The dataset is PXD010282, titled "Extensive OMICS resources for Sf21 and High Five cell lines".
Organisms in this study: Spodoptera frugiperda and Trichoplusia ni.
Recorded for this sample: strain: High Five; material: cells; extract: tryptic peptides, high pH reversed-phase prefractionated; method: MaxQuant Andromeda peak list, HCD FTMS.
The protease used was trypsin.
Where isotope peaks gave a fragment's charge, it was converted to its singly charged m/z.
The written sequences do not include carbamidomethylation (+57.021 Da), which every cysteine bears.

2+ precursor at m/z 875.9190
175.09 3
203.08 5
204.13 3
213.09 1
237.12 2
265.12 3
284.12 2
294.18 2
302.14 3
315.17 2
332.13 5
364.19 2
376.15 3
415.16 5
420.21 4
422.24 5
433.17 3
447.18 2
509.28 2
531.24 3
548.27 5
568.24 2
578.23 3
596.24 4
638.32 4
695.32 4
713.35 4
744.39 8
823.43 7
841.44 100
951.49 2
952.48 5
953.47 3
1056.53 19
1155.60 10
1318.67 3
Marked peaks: {"204.13": "y2", "420.21": "y4", "548.27": "y5", "744.39": "y7", "841.44": "y8", "1056.53": "y10", "1155.60": "y11", "1318.67": "y12", "203.08": "b2", "332.13": "b3", "433.17": "b4", "596.24": "b5", "315.17": "y3-H2O", "531.24": "y5-NH3", "823.43": "y8-H2O", "951.49": "y9-H2O", "952.48": "y9-NH3", "415.16": "b4-H2O", "578.23": "b5-H2O", "175.09": "a2", "568.24": "a5", "237.12": "int TY-CO", "265.12": "int TY", "284.12": "int AET-H2O", "294.18": "int PPV", "302.14": "int AET", "364.19": "int TYV", "422.24": "int QPPV", "638.32": "int PPVQSE"}
Possible peptides: {"MAETYVSQPPVQSEGK": "firm"}
PTMs: none
Calculated mass: 1749.8244 Da
Intensity explained: 93%
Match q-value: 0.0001
Neutral mass: 1749.823 Da
Residues whose order the peaks leave open: M1-A2, S7-Q8, P10-V11, S13-E14, G15-K16